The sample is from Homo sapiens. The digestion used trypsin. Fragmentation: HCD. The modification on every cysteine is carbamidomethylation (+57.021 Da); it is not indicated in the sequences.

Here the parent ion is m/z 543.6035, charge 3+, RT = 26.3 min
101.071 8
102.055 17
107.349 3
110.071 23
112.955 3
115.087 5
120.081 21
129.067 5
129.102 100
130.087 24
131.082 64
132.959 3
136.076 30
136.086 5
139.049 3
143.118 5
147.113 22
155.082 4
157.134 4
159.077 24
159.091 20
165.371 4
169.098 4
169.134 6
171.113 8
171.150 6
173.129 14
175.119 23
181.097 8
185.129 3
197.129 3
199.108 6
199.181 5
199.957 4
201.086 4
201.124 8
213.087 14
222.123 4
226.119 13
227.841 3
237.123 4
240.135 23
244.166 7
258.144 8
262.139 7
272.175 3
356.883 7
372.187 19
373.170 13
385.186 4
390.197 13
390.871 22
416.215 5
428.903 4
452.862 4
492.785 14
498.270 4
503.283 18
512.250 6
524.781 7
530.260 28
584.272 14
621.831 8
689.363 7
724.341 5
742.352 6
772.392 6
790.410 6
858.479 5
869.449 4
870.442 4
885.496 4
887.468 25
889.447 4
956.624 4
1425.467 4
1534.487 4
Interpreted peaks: 101.071 = Q immonium, 102.055 = E immonium, 129.102 = y(1)-H2O, 130.087 = y(1)-NH3, 131.082 = a(2), 147.113 = y(1), 159.077 = b(2), 159.091 = W immonium, 262.139 = y(2), 372.187 = y(3)-H2O, 373.170 = y(3)-NH3, 385.186 = int. PTW, 390.197 = y(3), 416.215 = b(4), 498.270 = int. PTWL, 503.283 = y(4), 512.250 = b(5)-H2O, 530.260 = b(5), 689.363 = y(5), 772.392 = y(6)-H2O, 790.410 = y(6), 869.449 = y(7)-H2O, 870.442 = y(7)-NH3, 887.468 = y(7)
Interpretation: SAEKNPDPTWLQDK 99%
Modifications: none; Elemental formula: C71H109N19O25; Calculated monoisotopic mass: 1627.7842 Da; Error: +2.7 ppm; Matched intensity: 52%; Bonds covered: 10 of 13; Organism: Homo sapiens; Residues whose order the peaks leave open: S1-A2, E3-K4, P6-D7